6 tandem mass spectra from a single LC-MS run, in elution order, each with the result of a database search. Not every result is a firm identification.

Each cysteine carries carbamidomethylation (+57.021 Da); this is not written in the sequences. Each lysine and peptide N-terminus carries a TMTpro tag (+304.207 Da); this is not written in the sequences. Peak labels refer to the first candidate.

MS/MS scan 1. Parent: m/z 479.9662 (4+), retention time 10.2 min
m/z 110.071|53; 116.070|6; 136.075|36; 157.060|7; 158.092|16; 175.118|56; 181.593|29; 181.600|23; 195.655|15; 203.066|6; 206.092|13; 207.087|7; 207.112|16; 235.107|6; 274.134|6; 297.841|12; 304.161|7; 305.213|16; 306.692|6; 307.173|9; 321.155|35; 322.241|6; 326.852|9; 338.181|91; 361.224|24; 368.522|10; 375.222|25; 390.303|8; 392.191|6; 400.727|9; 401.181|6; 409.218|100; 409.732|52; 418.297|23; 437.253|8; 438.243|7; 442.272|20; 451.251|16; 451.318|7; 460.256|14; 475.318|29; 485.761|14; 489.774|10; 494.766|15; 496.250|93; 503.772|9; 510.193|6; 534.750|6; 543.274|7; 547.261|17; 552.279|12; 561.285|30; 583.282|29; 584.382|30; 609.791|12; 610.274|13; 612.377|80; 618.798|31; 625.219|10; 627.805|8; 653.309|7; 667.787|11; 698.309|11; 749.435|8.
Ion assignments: 175.12 y1; 338.18 y2; 409.22 y3; 496.25 y4; 583.28 y5; 698.31 y6; 418.30 b1; 475.32 b2; 612.38 b3; 306.69 b3++; 749.44 b4; 375.22 b4++; 610.27 b8++; 667.79 b9++; 158.09 y1-NH3; 321.16 y2-NH3; 392.19 y3-NH3; 409.73 b5-H3PO4++; 460.26 b6-H3PO4++; 503.77 b7-H3PO4++; 561.29 b8-H3PO4++; 618.80 b9-H3PO4++; 390.30 a1; 584.38 a3; 203.07 int SD; 207.11 int AY-CO; 235.11 int AY; 110.07 imm H; 136.08 imm Y; 305.21 whole tag
Hits:
1. IGHHS(ph)TSDDSSAYR, 85%
2. IGHHST(ph)SDDSSAYR, 10%
Chemical formula: C70[13C]7H119N22[15N]2O31P; Monoisotopic mass: 1915.8386 Da; Cleavages seen: 10 of 13

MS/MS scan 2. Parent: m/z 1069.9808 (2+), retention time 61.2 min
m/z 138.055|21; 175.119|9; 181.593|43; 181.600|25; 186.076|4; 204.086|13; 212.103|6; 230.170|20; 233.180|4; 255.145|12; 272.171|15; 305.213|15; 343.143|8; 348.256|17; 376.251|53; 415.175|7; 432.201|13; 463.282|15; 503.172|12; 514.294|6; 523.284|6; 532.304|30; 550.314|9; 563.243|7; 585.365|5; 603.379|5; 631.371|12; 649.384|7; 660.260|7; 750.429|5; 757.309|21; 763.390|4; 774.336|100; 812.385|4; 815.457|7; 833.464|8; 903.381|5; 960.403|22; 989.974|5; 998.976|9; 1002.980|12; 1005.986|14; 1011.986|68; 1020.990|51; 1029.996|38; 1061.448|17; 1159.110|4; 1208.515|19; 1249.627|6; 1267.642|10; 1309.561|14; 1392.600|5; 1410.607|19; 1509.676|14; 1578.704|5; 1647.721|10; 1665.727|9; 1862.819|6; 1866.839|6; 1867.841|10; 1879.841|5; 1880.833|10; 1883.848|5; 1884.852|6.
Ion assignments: 175.12 y1; 272.17 y2; 432.20 y3; 563.24 y4; 774.34 y6; 903.38 y7; 960.40 y8; 1061.45 y9; 1208.52 y10; 1309.56 y11; 1410.61 y12; 1509.68 y13; 376.25 b1; 463.28 b2; 255.15 y2-NH3; 415.18 y3-NH3; 660.26 y5-NH3; 757.31 y6-NH3; 1392.60 y12-H2O; 1578.70 y14-H3PO4; 1665.73 y15-H3PO4; 532.30 b3-H3PO4; 631.37 b4-H3PO4; 812.39 b5-H2O; 833.46 b6-H3PO4; 1267.64 b10-H3PO4; 348.26 a1; 1020.99 p-H3PO4++; 212.10 int PN; 343.14 int PNM; 503.17 int PNMC; 305.21 whole tag
Hits:
1. ASS(ph)VTTFTGEPNMCPR, 80%
2. ASSVT(ph)TFTGEPNMCPR, 15%
3. ASSVTT(ph)FTGEPNMCPR, 5%

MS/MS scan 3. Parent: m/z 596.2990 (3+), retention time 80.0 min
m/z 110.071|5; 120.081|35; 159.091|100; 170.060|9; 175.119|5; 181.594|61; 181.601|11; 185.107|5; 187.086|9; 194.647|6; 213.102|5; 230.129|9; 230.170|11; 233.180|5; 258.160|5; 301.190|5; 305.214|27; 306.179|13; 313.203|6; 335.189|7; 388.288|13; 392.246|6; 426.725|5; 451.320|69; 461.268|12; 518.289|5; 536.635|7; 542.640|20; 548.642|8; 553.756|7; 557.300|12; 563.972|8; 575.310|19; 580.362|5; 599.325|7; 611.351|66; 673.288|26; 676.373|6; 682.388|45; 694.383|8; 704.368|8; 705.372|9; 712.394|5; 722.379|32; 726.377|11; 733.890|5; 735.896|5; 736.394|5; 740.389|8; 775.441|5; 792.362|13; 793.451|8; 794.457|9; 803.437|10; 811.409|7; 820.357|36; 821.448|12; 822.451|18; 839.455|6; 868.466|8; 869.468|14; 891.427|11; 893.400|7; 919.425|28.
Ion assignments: 451.32 y1; 611.35 y2; 306.18 y2++; 682.39 y3; 868.47 y4; 392.25 b1; 673.29 b4; 820.36 b5; 919.43 b6; 461.27 b2-H3PO4; 518.29 b3-H3PO4; 575.31 b4-H3PO4; 722.38 b5-H3PO4; 821.45 b6-H3PO4; 792.36 a5; 891.43 a6; 120.08 imm F; 159.09 imm W; 305.21 whole tag
Hits:
1. SS(ph)GGFVWACK, 98%
Chemical formula: C65[13C]14H122N15[15N]4O23PS; Monoisotopic mass: 1785.8770 Da; Cleavages seen: 7 of 9

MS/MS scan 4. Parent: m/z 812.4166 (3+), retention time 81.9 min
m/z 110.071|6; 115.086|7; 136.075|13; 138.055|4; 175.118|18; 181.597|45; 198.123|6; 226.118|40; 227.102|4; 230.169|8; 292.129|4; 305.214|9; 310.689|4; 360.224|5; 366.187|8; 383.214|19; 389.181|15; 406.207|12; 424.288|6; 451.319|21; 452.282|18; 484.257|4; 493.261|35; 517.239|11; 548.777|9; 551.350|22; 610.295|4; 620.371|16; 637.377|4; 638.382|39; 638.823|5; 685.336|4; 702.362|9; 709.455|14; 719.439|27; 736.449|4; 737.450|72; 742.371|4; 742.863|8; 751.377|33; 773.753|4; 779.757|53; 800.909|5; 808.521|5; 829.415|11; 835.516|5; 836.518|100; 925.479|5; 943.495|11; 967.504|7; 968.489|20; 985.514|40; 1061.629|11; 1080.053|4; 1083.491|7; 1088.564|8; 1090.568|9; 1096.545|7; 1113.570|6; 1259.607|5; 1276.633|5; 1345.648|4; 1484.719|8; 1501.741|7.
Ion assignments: 175.12 y1; 1083.49 y10; 452.28 b1; 551.35 b2; 638.38 b3; 737.45 b4; 836.52 b5; 1061.63 b7; 702.36 y7-H3PO4; 985.51 y10-H3PO4; 493.26 y10-H3PO4++; 1113.57 y11-H3PO4; 1276.63 y12-H3PO4; 638.82 y12-H3PO4++; 1501.74 y14-H3PO4; 751.38 y14-H3PO4++; 800.91 y15-H3PO4++; 943.50 y18-H3PO4++; 620.37 b3-H2O; 719.44 b4-H2O; 424.29 a1; 709.46 a4; 808.52 a5; 779.76 p-H3PO4+++; 198.12 int PQ-CO; 226.12 int PQ; 292.13 int QY; 389.18 int PQY; 517.24 int PQYQ; 136.08 imm Y; 305.21 whole tag
Hits:
1. FVSVVPQYQPSVSSAGS(ph)RR, 45%
2. FVSVVPQYQPSVSS(ph)AGSRR, 30%
3. FVSVVPQYQPSVS(ph)SAGSRR, 20%

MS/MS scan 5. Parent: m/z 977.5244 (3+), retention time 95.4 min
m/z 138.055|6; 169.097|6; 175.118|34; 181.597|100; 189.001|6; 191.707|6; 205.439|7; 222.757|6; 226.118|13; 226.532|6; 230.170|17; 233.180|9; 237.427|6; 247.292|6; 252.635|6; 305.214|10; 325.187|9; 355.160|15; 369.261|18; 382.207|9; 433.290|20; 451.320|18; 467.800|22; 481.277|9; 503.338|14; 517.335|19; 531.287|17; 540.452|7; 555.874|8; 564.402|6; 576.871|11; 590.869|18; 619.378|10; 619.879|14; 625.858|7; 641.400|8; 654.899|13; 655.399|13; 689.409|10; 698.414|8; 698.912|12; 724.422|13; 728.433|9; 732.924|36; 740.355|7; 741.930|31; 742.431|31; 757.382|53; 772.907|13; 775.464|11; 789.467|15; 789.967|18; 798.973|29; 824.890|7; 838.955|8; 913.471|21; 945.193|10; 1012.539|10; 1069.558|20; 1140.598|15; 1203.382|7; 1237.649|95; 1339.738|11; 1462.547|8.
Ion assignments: 175.12 y1; 531.29 y4; 757.38 y6; 913.47 y8; 1012.54 y9; 1069.56 y10; 1140.60 y11; 1237.65 y12; 369.26 b1++; 433.29 b2++; 740.36 y6-NH3; 467.80 b3-H3PO4++; 517.34 b4-H3PO4++; 590.87 b5-H3PO4++; 619.38 b6-H3PO4++; 654.90 b7-H3PO4++; 698.41 b8-H3PO4++; 741.93 b9-H3PO4++; 169.10 int PA; 226.12 int PAG; 325.19 int PAGV; 355.16 int PEQ; 382.21 int PAGVG; 481.28 int PAGVGV; 305.21 whole tag; 619.88 b6-H3PO4++ 13C; 655.40 b7-H3PO4++ 13C; 698.91 b8-H3PO4++ 13C; 742.43 b9-H3PO4++ 13C
Hits:
1. KQS(ph)VFGASSLPAGVGVPEQLDR, 99%
Chemical formula: C114[13C]14H211N30[15N]4O41P; Monoisotopic mass: 2929.5560 Da; Cleavages seen: 10 of 21

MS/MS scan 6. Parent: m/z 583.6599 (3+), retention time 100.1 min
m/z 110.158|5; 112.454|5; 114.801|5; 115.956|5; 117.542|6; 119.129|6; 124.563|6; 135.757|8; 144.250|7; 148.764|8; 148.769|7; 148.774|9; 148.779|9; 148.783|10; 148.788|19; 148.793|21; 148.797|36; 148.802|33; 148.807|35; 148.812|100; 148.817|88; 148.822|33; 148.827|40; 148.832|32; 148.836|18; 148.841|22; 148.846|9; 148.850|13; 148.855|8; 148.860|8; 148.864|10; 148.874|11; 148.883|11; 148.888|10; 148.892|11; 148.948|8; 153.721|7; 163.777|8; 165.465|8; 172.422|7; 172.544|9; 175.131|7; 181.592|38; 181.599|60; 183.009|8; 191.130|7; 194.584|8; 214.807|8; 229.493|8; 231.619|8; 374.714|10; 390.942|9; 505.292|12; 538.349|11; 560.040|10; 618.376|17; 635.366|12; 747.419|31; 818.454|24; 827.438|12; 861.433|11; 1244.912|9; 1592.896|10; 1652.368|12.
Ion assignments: 538.35 y2; 505.29 b2; 618.38 b3; 747.42 b4; 818.45 b5
Hits:
1. AELEALLS(ph)SK, 85%
2. none of these, 15%
Chemical formula: C62[13C]14H132N13[15N]4O26P; Monoisotopic mass: 1747.9618 Da; Cleavages seen: 5 of 9

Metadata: Derived from Mus musculus. The study asks which genetic factors drive protein phosphorylation across genetically diverse mice. Heart, kidney and liver from one male and one female mouse of each of 58 Collaborative Cross strains were profiled for proteins, phosphopeptides and transcripts. Phosphorylation QTL were mapped and mediation analysis identified kinases and other regulators. Each run is a TMT multiplex of many mice. Urea lysis, reduction/alkylation, Lys-C/trypsin digestion, TMT16plex (heart, kidney) or TMT11plex (liver) labelling with pooled reference channel, Fe-NTA phosphopeptide enrichment; nanoLC on Orbitrap Eclipse/Lumos, SPS-MS3, FAIMS. Recorded for this sample: strain: Collaborative Cross strains (mixed in multiplex); material: heart; treatment: fasted 6 hours; extract: Fe-NTA phosphopeptide enrichment; multiplexed samples: male and female mice of 58 Collaborative Cross strains plus pooled reference. The peptides result from digestion with trypsin. Ion dissociation was performed by HCD.